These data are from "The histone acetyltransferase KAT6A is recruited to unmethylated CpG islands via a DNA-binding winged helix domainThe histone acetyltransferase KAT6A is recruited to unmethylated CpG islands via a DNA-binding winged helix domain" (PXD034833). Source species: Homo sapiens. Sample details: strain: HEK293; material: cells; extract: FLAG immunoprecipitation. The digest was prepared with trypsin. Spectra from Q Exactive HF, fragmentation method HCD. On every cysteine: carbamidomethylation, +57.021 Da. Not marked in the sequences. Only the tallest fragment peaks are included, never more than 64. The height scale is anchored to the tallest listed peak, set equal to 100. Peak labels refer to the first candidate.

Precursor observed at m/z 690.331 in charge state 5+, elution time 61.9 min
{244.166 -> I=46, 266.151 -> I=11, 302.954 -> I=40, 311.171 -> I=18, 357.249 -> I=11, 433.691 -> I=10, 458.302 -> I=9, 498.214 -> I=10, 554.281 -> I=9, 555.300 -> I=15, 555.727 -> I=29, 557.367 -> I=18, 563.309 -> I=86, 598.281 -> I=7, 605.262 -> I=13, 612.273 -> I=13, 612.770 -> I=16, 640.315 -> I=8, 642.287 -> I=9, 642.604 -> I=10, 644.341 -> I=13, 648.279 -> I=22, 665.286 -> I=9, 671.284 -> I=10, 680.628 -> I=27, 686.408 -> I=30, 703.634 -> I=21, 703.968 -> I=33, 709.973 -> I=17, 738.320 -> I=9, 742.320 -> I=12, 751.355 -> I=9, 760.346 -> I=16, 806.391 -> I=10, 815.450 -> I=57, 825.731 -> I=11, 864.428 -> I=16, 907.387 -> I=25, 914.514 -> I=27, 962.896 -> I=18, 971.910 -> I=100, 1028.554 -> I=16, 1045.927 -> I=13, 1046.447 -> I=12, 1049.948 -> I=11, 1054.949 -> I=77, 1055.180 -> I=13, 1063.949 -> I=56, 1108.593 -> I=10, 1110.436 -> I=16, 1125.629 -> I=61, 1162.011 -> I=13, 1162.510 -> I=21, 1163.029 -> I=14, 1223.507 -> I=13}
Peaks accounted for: 244.166 = y(2), 357.249 = y(3), 458.302 = y(4), 557.367 = y(5), 686.408 = y(6), 815.450 = y(7), 914.514 = y(8), 1028.554 = y(9), 1125.629 = y(10), 563.309 = y(10)^2, 738.320 = b(6), 433.691 = b(7)^2, 498.214 = b(8)^2, 1110.436 = b(9), 555.727 = b(9)^2, 612.273 = b(10)^2, 907.387 = b(15)^2, 605.262 = b(15)^3, 971.910 = b(16)^2, 648.279 = b(16)^3, 680.628 = b(17)^3, 1063.949 = b(18)^2, 1162.011 = b(20)^2, 1108.593 = y(10)-17, 962.896 = b(16)-18^2, 1054.949 = b(18)-18^2, 311.171 = int VPN, 612.770 = b(10)^2 M+1, 1162.510 = b(20)^2 M+1
Hits:
1) GHREEEQEDLTKDMDEPSPVPNVEEVTLPK | confident
Modifications: none
Molecular formula: C145H231N39O56S
Matched intensity: 70%
From protein: SWI/SNF complex subunit SMARCC2 (SMARCC2, Q8TAQ2)
Protein's organism: Homo sapiens
Precursor neutral mass: 3446.619 Da